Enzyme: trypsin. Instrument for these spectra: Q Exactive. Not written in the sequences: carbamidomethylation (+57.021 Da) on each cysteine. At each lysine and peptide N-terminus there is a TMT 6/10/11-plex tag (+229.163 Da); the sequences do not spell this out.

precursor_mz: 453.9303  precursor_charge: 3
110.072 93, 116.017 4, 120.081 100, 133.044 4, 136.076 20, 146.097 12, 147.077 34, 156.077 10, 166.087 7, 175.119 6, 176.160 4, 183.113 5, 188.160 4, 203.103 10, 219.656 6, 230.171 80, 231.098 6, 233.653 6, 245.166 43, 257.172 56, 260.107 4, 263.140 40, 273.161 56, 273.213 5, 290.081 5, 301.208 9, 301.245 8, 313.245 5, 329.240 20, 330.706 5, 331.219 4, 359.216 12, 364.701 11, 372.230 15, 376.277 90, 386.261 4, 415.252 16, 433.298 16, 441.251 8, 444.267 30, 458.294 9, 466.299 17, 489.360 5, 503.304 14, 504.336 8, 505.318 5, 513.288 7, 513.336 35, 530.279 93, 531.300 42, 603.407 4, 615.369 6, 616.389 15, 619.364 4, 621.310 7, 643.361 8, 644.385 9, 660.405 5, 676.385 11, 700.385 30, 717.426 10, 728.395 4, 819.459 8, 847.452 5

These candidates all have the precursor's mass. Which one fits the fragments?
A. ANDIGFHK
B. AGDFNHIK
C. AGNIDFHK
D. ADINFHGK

ANDIGFHK, labeled A. For the b and y ions, the match counts are 13 for A, 4 for B, 8 for C and 6 for D.

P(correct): 99%
Fragment assignments: 376.28 (y1) | 513.34 (y2) | 257.17 (y2(2+)) | 660.41 (y3) | 330.71 (y3(2+)) | 717.43 (y4) | 359.22 (y4(2+)) | 301.21 (b1) | 415.25 (b2) | 530.28 (b3) | 643.36 (b4) | 700.39 (b5) | 847.45 (b6) | 273.21 (a1) | 615.37 (a4) | 819.46 (a6) | 110.07 (H immonium) | 120.08 (F immonium) | 230.17 (whole tag)